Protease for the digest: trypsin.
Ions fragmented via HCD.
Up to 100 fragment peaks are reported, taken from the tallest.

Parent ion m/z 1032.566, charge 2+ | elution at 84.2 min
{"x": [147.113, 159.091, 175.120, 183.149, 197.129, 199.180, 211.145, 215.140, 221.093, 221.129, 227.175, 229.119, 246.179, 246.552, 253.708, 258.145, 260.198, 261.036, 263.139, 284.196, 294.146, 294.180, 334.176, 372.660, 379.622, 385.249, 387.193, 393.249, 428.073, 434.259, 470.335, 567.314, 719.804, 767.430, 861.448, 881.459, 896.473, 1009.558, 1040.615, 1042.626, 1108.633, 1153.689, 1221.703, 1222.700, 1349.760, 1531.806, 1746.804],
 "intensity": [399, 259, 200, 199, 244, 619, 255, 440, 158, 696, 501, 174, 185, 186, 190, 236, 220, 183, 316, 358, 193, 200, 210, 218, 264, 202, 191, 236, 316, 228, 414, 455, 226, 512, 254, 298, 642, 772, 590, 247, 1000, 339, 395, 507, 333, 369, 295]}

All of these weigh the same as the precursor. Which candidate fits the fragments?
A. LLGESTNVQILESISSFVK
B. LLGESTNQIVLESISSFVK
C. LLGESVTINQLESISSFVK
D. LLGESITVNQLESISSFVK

Selected: B, LLGESTNQIVLESISSFVK. Ion matches (b and y): 10 for A, 12 for B, 9 for C and 9 for D.

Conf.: almost certain, 99%
Peak labels:
147.11 y1 +K
246.18 y2 +V
393.25 y3 +F
567.31 y5 +SS
767.43 y7 +SI
896.47 y8 +E
1009.56 y9 +L
1108.63 y10 +V
1221.70 y11 +I
1349.76 y12 +Q
227.18 b2 +LL
284.20 b3 +G
199.18 a2
334.18 internal-SFV
1222.70 y11+i